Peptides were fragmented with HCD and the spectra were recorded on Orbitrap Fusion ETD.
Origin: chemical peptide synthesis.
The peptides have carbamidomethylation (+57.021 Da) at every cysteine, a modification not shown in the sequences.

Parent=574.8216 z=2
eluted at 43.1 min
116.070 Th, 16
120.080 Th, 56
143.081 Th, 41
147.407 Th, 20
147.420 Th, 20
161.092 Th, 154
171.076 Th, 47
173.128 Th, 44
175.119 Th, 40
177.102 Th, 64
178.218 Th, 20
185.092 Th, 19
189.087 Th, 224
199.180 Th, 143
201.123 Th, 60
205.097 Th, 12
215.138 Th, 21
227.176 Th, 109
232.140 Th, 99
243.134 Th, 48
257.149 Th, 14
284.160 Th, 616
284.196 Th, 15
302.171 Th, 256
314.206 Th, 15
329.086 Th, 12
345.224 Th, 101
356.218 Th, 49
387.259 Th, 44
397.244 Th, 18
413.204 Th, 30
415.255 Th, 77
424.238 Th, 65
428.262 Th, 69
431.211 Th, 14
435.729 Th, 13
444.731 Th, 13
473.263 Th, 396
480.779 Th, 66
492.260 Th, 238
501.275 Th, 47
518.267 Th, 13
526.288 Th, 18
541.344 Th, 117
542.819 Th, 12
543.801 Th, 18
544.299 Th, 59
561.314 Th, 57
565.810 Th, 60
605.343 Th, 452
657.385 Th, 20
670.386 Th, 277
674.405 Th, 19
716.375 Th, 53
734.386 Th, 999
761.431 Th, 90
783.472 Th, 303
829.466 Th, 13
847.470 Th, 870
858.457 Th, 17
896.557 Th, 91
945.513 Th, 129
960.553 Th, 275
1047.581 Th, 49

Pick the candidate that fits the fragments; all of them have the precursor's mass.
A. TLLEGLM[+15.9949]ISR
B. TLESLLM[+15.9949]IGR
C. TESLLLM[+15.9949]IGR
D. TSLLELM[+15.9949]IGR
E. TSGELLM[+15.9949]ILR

Best fit: D

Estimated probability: 0.99
Labelled peaks: 161.092 (a2); 171.076 (b2-18); 173.128 (int. SL-28); 175.119 (y1); 189.087 (b2); 199.180 (int. LL-28); 201.123 (int. SL); 215.138 (int. LE-28); 227.176 (int. LL); 232.140 (y2); 243.134 (int. LE); 284.160 (b3-18); 302.171 (b3); 314.206 (int. SLL); 345.224 (y3); 356.218 (int. LLE); 387.259 (a4); 397.244 (b4-18); 415.255 (b4); 424.238 (y7^2); 428.262 (y4-64); 480.779 (y8^2); 492.260 (y4); 526.288 (b5-18); 541.344 (y5-64); 542.819 (p-64^2); 544.299 (b5); 565.810 (p-18^2); 605.343 (y5); 657.385 (b6); 670.386 (y6-64); 716.375 (y6-18); 734.386 (y6); 783.472 (y7-64); 829.466 (y7-18); 847.470 (y7); 896.557 (y8-64); 960.553 (y8); 1047.581 (y9)